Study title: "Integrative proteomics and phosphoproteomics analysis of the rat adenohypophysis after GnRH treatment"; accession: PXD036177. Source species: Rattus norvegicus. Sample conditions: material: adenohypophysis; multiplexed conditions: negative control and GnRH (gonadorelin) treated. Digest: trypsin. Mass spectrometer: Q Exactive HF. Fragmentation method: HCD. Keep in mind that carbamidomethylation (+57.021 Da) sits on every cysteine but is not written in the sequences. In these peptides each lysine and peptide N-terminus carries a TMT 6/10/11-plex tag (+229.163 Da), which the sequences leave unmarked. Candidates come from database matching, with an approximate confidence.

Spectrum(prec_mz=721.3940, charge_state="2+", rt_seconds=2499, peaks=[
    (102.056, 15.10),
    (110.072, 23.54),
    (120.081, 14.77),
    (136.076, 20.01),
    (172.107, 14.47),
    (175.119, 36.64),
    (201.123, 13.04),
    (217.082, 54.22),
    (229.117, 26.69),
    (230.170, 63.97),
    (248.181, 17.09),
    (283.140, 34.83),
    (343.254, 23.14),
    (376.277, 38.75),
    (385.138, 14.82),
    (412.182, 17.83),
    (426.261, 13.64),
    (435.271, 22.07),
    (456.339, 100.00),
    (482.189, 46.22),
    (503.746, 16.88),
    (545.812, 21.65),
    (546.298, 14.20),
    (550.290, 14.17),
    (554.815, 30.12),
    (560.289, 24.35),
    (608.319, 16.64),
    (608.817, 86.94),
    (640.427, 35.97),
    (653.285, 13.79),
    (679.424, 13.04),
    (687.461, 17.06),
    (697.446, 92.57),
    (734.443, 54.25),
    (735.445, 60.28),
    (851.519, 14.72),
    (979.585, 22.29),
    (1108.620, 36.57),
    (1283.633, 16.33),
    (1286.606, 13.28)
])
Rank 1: LLPSGPGQEVES (very high, 99%)
Modifications: only the fixed ones; Calculated mass: 1440.7663 Da; Precursor mass error: +4.9 ppm; Share of listed intensity explained: 42%; Cleavages seen: 7 of 11; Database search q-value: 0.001; Observed mass: 1440.773 Da; Specificity: one end was not made by the enzyme; Order not fixed by the main ion series: P3-S4, P6-G7, V10-S12
Peak annotations: {"imm. E": 102.056, "y2-H2O": 217.082, "cleaved tag": 230.170, "internal PGQ": 283.140, "b1": 343.254, "internal PGQE": 412.182, "b2": 456.339, "b4": 640.427, "b5": 697.446, "b7": 851.519, "b8": 979.585, "b9": 1108.620}